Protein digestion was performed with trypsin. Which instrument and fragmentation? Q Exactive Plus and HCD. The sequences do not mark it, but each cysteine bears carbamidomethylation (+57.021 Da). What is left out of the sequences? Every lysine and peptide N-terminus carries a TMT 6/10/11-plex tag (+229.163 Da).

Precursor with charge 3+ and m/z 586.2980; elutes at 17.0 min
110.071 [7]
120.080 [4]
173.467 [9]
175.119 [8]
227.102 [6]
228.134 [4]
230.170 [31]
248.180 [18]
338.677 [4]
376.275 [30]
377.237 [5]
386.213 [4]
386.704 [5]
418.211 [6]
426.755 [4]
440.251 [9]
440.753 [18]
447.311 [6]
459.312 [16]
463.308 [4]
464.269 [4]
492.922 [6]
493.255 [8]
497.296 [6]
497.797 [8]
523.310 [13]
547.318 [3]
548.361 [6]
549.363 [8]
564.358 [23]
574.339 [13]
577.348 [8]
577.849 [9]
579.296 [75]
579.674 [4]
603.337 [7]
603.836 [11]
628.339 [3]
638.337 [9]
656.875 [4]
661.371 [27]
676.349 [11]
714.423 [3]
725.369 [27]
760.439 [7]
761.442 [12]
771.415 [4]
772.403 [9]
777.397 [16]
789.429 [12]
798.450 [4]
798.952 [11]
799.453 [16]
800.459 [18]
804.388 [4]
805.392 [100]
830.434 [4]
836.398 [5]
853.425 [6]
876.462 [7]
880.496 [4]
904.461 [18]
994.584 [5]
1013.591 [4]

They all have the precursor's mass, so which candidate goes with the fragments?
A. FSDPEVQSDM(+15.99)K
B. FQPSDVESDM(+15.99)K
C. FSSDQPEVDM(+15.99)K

A
Matching b and y ions: 11 for A, 5 for B and 5 for C.

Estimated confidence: 0.99
Peak annotations: 120.080 = immonium F, 227.102 = internal PE, 228.134 = internal VQ, 230.170 = cleaved tag, 376.275 = y1, 377.237 = b1, 418.211 = y5-H2O++, 459.312 = y2-CH4SO, 464.269 = b2, 523.310 = y2, 574.339 = y3-CH4SO, 579.296 = b3, 638.337 = y3, 661.371 = y4-CH4SO, 676.349 = b4, 725.369 = y4, 777.397 = a5, 789.429 = y5-CH4SO, 805.392 = b5, 836.398 = y5-NH3, 853.425 = y5, 876.462 = a6, 904.461 = b6